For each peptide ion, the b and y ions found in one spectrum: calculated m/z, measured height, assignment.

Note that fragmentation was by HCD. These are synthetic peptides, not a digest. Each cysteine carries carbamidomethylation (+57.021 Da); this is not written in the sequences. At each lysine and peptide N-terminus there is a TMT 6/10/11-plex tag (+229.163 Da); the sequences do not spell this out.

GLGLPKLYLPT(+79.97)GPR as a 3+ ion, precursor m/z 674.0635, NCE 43
175.119	430	y1
272.172	140	y2
287.192	370	b1
329.193	410	y3
400.276	290	b2
457.297	739	b3
512.850	739	b6(2+)
569.392	759	b7(2+)
570.381	809	b4
650.923	999	b8(2+)
707.465	360	b9(2+)
923.536	30	b13(2+)

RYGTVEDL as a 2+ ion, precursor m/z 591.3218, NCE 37
132.102	120	y1
247.129	120	y2
354.206	70	b4(2+)
386.271	40	b1
403.740	70	b5(2+)
468.261	330	b6(2+)
525.775	999	b7(2+)
707.404	40	b4
806.472	50	b5
935.515	50	b6
1050.542	30	b7

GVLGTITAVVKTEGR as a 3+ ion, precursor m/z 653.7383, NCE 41
175.119	999	y1
232.140	579	y2
287.192	320	b1
361.183	80	y3
386.260	669	b2
462.231	140	y4
499.344	370	b3
509.316	170	y7(2+)
556.366	350	b4
595.359	170	y9(2+)
657.413	819	b5
730.935	200	y12(2+)
770.497	270	b6
787.477	250	y13(2+)
819.489	220	y5
871.545	200	b7
893.048	130	b14(2+)
918.557	200	y6
942.582	200	b8
1017.625	210	y7
1041.651	90	b9
1088.662	230	y8
1189.710	340	y9
1460.863	170	y12
1573.948	130	y13